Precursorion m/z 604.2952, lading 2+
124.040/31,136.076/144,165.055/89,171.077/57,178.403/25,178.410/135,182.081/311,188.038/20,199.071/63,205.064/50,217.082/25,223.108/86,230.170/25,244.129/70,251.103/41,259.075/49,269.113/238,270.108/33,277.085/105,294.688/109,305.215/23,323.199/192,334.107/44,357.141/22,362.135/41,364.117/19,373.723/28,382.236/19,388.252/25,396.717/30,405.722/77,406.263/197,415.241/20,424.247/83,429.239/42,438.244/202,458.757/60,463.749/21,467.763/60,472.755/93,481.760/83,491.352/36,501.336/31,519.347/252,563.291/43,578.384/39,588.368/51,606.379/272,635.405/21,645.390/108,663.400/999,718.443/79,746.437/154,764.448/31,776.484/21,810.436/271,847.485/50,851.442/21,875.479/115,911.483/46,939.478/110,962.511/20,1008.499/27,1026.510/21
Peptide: (+304.21)-TLSGM(+15.99)ESY
Certainty: 0.99
Runners-up: nothing close
Modified residues: a TMTpro tag on the N-terminus and oxidation on M5
Chemical formula: C45[13C]7H83N9[15N]2O19S
Calculated monoisotopic mass: 1206.5763 Da
Error: -0.4 ppm
Bonds covered: 7 of 7
Species: Homo sapiens
Precursor neutral mass: 1206.576 Da
Cleavage: one end was not made by the enzyme
Residues whose order the peaks leave open: none
Peak annotations:
124.040/31 [?],136.076/144 [Imm-Y],165.055/89 [?],171.077/57 [?],178.403/25 [?],178.410/135 [?],182.081/311 [y1],188.038/20 [?],199.071/63 [internal ES-H2O],205.064/50 [internal GM(+15.99)],217.082/25 [internal ES],223.108/86 [?],230.170/25 [?],244.129/70 [?],251.103/41 [y2-H2O],259.075/49 [internal M(+15.99)E-H2O],269.113/238 [y2],270.108/33 [?],277.085/105 [internal M(+15.99)E],294.688/109 [?],305.215/23 [whole tag],323.199/192 [?],334.107/44 [internal GM(+15.99)E],357.141/22 [?],362.135/41 [?],364.117/19 [internal M(+15.99)ES],373.723/28 [?],382.236/19 [?],388.252/25 [?],396.717/30 [?],405.722/77 [?],406.263/197 [b1],415.241/20 [?],424.247/83 [?],429.239/42 [?],438.244/202 [?],458.757/60 [?],463.749/21 [?],467.763/60 [?],472.755/93 [?],481.760/83 [?],491.352/36 [a2],501.336/31 [b2-H2O],519.347/252 [b2],563.291/43 [?],578.384/39 [a3],588.368/51 [b3-H2O],606.379/272 [b3],635.405/21 [a4],645.390/108 [b4-H2O],663.400/999 [b4],718.443/79 [?],746.437/154 [b5-CH4SO],764.448/31 [?],776.484/21 [?],810.436/271 [b5],847.485/50 [?],851.442/21 [?],875.479/115 [b6-CH4SO],911.483/46 [a6],939.478/110 [b6],962.511/20 [b7-CH4SO],1008.499/27 [b7-H2O],1026.510/21 [b7]

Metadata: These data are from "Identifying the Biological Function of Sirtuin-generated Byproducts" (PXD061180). organism=Homo sapiens. Conditions of this sample: strain: HCT116; material: cell lysate; extract: soluble fraction after 48-58 °C heat gradient; multiplexed treatments: water control, O-acetyl-ADP-ribose, ADP-ribose, nicotinamide, NAD, AMP (1 mM each). Enzymatic digestion was performed using trypsin. These are HCD spectra acquired on Orbitrap Fusion Lumos.